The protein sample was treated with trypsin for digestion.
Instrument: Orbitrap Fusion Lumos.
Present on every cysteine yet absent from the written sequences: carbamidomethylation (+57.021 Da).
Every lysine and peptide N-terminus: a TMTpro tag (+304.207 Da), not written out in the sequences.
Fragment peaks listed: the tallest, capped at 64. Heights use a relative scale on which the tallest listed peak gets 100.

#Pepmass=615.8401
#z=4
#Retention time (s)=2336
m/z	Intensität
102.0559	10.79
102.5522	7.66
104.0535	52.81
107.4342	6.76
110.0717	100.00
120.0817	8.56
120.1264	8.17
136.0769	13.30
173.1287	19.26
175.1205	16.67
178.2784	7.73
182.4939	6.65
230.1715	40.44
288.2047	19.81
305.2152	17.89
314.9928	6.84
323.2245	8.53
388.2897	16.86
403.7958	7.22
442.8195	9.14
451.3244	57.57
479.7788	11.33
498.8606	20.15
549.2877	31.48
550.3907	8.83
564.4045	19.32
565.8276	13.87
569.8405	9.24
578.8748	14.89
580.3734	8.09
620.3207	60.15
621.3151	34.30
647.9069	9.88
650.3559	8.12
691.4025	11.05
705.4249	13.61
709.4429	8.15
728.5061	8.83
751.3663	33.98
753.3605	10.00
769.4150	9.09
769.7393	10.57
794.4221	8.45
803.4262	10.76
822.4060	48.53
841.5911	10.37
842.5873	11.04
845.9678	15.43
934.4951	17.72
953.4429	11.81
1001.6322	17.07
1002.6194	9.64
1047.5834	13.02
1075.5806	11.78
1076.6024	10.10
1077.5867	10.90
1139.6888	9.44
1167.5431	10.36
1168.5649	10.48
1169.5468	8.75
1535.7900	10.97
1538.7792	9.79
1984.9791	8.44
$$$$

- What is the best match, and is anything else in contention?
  {"EDAMAMVDHCLKK": 0.98}

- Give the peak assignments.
  Imm-E 102.0559
Imm-M 104.0535
Imm-H 110.0717
intact tag 305.2152
y1 451.3244
y3++ 498.8606
b2 549.2877
y4++ 578.8748
b3 620.3207
b4 751.3663
b5 822.4060
b6 953.4429
b8 1167.5431

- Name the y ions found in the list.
  y1, y3 and y4.